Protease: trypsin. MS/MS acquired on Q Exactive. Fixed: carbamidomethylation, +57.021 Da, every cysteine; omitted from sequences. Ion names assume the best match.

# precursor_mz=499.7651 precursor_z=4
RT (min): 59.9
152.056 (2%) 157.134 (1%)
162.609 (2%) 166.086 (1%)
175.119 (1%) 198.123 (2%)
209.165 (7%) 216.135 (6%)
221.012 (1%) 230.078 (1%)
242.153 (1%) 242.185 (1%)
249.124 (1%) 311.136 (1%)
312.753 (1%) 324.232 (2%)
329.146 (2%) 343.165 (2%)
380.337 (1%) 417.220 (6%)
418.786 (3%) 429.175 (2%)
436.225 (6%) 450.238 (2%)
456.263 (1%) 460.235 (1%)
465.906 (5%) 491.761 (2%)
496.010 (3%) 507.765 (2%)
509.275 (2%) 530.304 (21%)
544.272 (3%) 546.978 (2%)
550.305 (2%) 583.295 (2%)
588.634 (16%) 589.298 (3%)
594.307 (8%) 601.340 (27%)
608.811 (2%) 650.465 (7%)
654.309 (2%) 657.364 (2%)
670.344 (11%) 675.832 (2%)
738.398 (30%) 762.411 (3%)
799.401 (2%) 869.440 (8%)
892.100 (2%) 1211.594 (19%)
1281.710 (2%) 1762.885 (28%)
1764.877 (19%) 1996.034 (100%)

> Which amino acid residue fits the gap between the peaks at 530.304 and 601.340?
The gap comes to 71.036. The residue that fits is alanine (A), residue mass 71.037.

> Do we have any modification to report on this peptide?
Negative.

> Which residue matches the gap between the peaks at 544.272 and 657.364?
The residue mass of leucine or isoleucine (L/I) is 113.084, which matches the gap of 113.092.

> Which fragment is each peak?
* 175.119 = y1 +R
* 417.220 = y3 +NQ
* 530.304 = y4 +L
* 601.340 = y5 +A
* 738.398 = y6 +H
* 869.440 = y7 +M
* 491.761 = y8^2 +L
* 1211.594 = y10 +ND
* 670.344 = y11^2 +K
* 762.411 = y13^2 +AL
* 594.307 = y15^3 +QE
* 216.135 = b2 +SK
* 544.272 = b5 +QEA
* 657.364 = b6 +L
* 507.765 = b9^2 +KND
* 465.906 = b12^3 +LMH
* 1762.885 = y15-18
* 198.123 = b2-18
* 1996.034 = prec
* 230.078 = internal ND
* 242.185 = internal LK
* 311.136 = internal QEA-18
* 329.146 = internal QEA

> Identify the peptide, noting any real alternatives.
1. SKQEALKNDLMHALNQR	99%

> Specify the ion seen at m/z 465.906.
m/z 465.906 corresponds to b12^3, i.e. the first 12 residues (SKQEALKNDLMH), charge 3+.